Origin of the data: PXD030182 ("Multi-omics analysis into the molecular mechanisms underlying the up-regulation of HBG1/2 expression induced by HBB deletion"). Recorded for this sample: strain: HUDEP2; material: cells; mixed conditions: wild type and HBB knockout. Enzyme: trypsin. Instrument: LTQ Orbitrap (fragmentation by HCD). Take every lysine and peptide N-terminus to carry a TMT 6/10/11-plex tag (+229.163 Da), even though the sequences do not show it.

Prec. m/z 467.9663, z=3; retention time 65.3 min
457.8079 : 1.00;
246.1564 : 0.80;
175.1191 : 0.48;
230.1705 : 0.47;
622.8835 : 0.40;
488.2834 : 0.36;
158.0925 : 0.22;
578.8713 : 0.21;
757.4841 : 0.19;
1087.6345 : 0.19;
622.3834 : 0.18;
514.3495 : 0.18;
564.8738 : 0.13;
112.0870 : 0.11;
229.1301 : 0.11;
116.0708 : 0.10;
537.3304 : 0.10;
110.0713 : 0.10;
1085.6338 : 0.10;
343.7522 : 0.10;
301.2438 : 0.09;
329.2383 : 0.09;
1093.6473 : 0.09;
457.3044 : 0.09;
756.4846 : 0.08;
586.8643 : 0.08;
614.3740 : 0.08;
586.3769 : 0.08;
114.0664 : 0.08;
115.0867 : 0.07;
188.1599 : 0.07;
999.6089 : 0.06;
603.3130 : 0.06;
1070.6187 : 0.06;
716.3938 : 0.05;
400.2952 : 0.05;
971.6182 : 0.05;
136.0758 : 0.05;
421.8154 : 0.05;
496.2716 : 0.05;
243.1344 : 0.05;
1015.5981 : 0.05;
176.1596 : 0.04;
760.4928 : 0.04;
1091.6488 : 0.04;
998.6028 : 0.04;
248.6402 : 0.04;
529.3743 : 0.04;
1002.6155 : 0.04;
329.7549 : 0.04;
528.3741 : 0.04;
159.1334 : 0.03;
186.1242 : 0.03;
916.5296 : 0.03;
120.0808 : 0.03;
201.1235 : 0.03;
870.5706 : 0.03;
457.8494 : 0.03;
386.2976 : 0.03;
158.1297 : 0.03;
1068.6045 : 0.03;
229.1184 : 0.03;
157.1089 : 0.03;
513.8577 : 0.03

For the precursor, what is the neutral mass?
With 1.00728 as the proton mass, (m/z − 1.00728) × 3 = 1400.877 Da.

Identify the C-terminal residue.
Arginine [R].

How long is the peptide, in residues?
8 residues.

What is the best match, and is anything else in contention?
- VKLDLEAR (confident, 99%)

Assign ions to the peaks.
b_4++ (457.8079) | y_2 (246.1564) | y_1 (175.1191) | tag ion (230.1705) | y_4 (488.2834) | y_1-NH3 (158.0925) | b_6++ (578.8713) | b_5++ (514.3495) | imm R-NH3 (112.0870) | y_2-NH3 (229.1301) | y_7++ (537.3304) | b_2++ (343.7522) | a_1 (301.2438) | b_1 (329.2383) | KLD internal (586.3769) | y_5 (603.3130) | y_6 (716.3938) | b_3++ (400.2952) | LE internal (243.1344) | LD-CO internal (201.1235) | LD internal (229.1184) | y_1-H2O (157.1089)

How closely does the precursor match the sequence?
We calculate m/z 467.9658, so the error is +1.0 ppm.

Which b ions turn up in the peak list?
b1, b2, b3, b4, b5 and b6.